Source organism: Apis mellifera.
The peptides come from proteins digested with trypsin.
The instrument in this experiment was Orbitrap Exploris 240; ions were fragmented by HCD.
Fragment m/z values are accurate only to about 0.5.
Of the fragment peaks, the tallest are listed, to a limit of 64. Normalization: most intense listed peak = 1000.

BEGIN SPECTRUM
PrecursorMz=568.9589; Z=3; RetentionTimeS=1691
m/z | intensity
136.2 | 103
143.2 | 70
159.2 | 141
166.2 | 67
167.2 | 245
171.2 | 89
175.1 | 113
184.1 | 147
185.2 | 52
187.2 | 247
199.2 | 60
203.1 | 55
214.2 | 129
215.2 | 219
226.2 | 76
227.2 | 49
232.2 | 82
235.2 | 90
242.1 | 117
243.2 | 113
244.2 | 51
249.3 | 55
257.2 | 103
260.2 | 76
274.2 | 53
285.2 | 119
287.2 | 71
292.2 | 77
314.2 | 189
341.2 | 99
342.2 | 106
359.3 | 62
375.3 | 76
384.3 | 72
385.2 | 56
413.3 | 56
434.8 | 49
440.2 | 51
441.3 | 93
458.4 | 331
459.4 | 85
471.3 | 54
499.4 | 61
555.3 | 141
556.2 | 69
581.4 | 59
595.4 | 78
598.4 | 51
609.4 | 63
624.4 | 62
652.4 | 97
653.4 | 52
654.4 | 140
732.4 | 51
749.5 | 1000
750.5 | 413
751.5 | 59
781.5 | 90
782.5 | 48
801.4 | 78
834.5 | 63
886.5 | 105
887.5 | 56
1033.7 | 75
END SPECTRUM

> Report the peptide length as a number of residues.
Peptide length = 15 residues.

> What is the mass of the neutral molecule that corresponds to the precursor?
The neutral mass is 1703.855 Da, from (m/z − 1.00728) × 3.

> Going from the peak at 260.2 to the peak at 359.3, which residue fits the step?
With a residue mass of 99.1, valine (V) matches the gap of 99.1.

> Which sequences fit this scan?
QMVVDVFHPGHPSVR
Confidence: confident

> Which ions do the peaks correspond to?
y1 175.1; y2 274.2; y5 595.4; y6 652.4; y7 749.5; y7^2+ 375.3; y8 886.5; y9 1033.7; b2 260.2; b3 359.3; y2-NH3 257.2; y7-NH3 732.4; b2-H2O 242.1; b3-H2O 341.2; b3-NH3 342.2; b5-H2O 555.3; b6-H2O 654.4; a2 232.2; b4-NH3 or y4-NH3 441.3; y4 or b4 458.4; b5-H2O iso1 556.2; y6 iso1 653.4; y7 iso1 750.5; y8 iso1 887.5

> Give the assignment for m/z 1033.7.
The annotation at m/z 1033.7 is y9, which stands for the last 9 residues (FHPGHPSVR), charge 1+.

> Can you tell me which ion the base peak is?
Ion: y7. m/z: 749.5. Corresponds to the last 7 residues (PGHPSVR), charge 1+.

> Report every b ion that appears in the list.
b2 and b3.

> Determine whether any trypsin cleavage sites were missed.
No site was missed.